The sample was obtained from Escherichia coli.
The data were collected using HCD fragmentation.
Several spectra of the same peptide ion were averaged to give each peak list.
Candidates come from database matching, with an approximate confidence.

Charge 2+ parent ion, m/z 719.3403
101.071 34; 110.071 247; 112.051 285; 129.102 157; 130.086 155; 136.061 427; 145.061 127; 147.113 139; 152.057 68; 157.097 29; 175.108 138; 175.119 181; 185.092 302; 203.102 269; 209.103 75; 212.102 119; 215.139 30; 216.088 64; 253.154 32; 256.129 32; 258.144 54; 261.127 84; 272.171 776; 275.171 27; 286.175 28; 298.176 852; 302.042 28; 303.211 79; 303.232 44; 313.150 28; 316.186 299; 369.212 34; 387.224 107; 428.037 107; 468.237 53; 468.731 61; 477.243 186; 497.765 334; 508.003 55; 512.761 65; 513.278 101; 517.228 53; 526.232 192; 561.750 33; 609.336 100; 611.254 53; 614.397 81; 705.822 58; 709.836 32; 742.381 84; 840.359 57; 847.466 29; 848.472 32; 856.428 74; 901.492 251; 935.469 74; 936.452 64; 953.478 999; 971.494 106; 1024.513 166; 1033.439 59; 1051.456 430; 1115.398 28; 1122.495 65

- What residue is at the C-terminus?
  R = arginine.

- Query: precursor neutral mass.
  It is 1436.666 Da, since (m/z − 1.00728) × 2 gives that value.

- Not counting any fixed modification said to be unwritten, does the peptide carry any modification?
  Yes. To report: phosphorylation on S11.

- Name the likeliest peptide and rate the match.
  * TTLAPNTQTAS[+79.9663]PR	90%
* TTLAPNTQT[+79.9663]ASPR	5%

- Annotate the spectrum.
  101.071 imm Q, 175.108 a2, 175.119 y1, 185.092 b2-H2O, 203.102 b2, 212.102 int. PN, 215.139 int. TL, 272.171 y2, 286.175 int. TLA, 298.176 b3-H2O, 313.150 int. PNT, 316.186 b3, 369.212 b4-H2O, 387.224 b4, 477.243 y9-H3PO4++, 512.761 y10-H3PO4++, 513.278 y5-H3PO4, 517.228 y9-H2O++, 526.232 y9++, 561.750 y10++, 611.254 y5, 742.381 y7-H3PO4, 840.359 y7, 856.428 y8-H3PO4, 953.478 y9-H3PO4, 1024.513 y10-H3PO4, 1033.439 y9-H2O, 1051.456 y9, 1122.495 y10

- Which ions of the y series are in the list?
  y1, y2, y5, y7, y9 and y10.

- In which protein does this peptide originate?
  Lactose operon repressor (lacI, P03023), residues 328 to 340.

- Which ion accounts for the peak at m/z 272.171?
  That peak, m/z 272.171, is y2: the last 2 residues (PR), charge 1+.